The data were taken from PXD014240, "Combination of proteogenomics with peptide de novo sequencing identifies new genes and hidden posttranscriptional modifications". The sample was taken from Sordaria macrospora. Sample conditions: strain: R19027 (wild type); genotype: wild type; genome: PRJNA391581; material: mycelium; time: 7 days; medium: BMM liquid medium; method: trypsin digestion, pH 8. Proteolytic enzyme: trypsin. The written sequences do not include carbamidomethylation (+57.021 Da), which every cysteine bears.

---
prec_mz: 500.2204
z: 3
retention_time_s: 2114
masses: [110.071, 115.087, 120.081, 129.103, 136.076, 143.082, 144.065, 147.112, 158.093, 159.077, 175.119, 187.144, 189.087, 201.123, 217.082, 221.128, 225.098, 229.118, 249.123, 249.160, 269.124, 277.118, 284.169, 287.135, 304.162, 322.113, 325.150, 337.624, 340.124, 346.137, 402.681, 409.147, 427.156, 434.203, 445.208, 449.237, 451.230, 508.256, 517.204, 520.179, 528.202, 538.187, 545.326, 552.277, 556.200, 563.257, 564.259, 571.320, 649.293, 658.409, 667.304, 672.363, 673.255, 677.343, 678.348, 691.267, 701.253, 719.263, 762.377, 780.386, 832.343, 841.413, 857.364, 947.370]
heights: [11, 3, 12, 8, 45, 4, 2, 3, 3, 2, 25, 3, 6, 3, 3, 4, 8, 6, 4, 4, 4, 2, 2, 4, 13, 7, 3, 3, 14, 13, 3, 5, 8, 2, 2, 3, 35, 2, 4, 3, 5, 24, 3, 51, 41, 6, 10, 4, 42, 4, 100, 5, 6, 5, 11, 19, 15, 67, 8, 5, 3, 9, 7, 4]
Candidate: DSHSEYIDTFER (99%)
Formula: C64H91N17O25; Calculated mass: 1497.6372 Da; Precursor mass error: +1.4 ppm; Explained intensity: 82%; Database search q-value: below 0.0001; Source protein: Phosphopantothenate-cysteine ligase (SMACR_05243, A0A8S8ZTD0); Protein's organism: Sordaria macrospora; Observed mass: 1497.639 Da
Explained peaks: [(175.12, "y1"), (304.16, "y2"), (451.23, "y3"), (552.28, "y4"), (667.30, "y5"), (780.39, "y6"), (340.12, "b3"), (427.16, "b4"), (556.20, "b5"), (719.26, "b6"), (832.34, "b7"), (947.37, "b8"), (158.09, "y1-NH3"), (287.14, "y2-NH3"), (434.20, "y3-NH3"), (649.29, "y5-H2O"), (325.15, "y5-H2O++"), (762.38, "y6-H2O"), (322.11, "b3-H2O"), (409.15, "b4-H2O"), (538.19, "b5-H2O"), (701.25, "b6-H2O"), (528.20, "a5"), (691.27, "a6"), (189.09, "int SE-CO"), (201.12, "int ID-CO"), (217.08, "int SE"), (221.13, "int TF-CO"), (225.10, "int SH"), (229.12, "int ID"), (249.12, "int TF"), (277.12, "int FE"), (517.20, "int HSEY"), (110.07, "Imm-H"), (120.08, "Imm-F"), (136.08, "Imm-Y")]